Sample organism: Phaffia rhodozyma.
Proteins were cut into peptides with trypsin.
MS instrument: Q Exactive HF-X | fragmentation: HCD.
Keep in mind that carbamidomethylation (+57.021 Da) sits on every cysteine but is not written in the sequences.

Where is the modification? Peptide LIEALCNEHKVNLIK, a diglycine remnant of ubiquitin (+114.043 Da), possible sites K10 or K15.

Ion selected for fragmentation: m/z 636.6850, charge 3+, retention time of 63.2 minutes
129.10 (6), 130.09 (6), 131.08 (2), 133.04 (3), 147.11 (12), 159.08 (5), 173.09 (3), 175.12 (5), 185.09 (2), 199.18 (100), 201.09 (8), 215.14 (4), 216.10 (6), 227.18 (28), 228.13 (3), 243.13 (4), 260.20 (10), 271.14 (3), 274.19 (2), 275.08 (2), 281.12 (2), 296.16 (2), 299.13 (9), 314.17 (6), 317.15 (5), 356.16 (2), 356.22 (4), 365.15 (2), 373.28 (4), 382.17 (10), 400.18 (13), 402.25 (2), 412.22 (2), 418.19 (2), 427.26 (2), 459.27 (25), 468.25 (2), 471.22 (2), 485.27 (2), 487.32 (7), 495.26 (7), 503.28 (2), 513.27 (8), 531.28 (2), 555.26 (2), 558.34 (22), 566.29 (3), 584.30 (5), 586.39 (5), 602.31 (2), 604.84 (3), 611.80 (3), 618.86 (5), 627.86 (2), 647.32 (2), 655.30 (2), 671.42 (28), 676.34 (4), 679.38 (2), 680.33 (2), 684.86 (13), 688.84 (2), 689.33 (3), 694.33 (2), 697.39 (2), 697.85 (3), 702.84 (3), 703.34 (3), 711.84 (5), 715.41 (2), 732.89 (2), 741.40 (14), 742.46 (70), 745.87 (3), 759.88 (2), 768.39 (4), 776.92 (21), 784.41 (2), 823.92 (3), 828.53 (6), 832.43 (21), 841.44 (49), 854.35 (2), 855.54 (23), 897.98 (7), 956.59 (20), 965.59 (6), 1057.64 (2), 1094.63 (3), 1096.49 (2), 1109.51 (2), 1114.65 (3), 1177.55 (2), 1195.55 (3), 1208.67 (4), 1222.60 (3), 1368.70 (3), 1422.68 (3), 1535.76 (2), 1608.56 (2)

With the modification at K10, the peptide reads LIEALCNEHK[+114.0429]VNLIK. It is K10, and not K15, that fits y1 at 147.11, y2 at 260.20 and y5 at 586.39.

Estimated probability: 99%
Fragment matches:
y1 +K 147.11
y2 +I 260.20
y3 +L 373.28
y4 +N 487.32
y5 +V 586.39
y6 +K[+114.0429] 828.53
y7 +H 965.59
y8 +E 1094.63
y9 +N 1208.67
y9^2 604.84
y10 +C 1368.70
y10^2 684.86
y11^2 +L 741.40
y12^2 +A 776.92
y13^2 +E 841.44
y14^2 +I 897.98
b2 +LI 227.18
b3 +E 356.22
b4 +A 427.26
b12 1535.76
b12^2 768.39
y1-H2O 129.10
y1-NH3 130.09
y10-NH3^2 676.34
y11-NH3^2 732.89
y13-H2O^2 832.43
b12-NH3^2 759.88
a2 199.18
int(EA-CO) 173.09
int(EA) 201.09
int(IE-CO) 215.14
int(NL) 228.13
int(IE) 243.13
int(CN) 275.08
int(IEA-H2O) 296.16
int(IEA) 314.17
Imm-C(cam) 133.04
Probable co-eluting peptide: TGGTTIALVGQVR (2+), giving b2 159.08, y1 175.12, b3 216.10, y2 274.19, b4 317.15, y3 402.25, b5 418.19, y4 459.27, b6 531.28, y5 558.34, b7 602.31, y6 671.42, y7 742.46, y8 855.54, y9 956.59, y10 1057.64, y11 1114.65